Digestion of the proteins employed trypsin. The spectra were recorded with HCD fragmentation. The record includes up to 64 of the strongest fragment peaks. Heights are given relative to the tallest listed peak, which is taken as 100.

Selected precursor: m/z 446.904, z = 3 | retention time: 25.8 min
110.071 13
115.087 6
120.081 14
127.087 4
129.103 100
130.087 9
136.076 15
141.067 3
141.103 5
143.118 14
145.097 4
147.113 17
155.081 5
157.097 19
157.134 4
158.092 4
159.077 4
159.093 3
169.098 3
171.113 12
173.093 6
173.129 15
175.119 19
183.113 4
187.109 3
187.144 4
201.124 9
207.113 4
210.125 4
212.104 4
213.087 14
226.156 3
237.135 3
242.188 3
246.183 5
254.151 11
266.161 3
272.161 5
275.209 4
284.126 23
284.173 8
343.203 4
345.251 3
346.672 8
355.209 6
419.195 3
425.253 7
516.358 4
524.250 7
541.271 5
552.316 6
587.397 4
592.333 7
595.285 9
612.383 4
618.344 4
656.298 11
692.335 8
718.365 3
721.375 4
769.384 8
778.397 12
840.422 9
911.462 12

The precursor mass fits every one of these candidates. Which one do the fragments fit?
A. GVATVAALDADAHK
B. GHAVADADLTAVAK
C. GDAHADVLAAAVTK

Answer: A

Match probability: 99%
Explained peaks: 110.071 = imm(H) | 129.103 = a2 | 130.087 = y1-NH3 | 143.118 = internal-VA-CO | 145.097 = internal-AT-CO | 147.113 = y1 | 155.081 = internal-AT-H2O | 157.097 = b2 | 171.113 = internal-VA | 173.093 = internal-AT | 173.129 = internal-TV-CO | 183.113 = internal-TV-H2O | 201.124 = internal-TV | 210.125 = b3-H2O | 254.151 = internal-VAT-H2O | 266.161 = y2-H2O | 272.161 = internal-VAT | 284.173 = y2 | 355.209 = y3 | 524.250 = y5-NH3 | 541.271 = y5 | 552.316 = b7-H2O | 656.298 = y6 | 769.384 = y7 | 840.422 = y8 | 911.462 = y9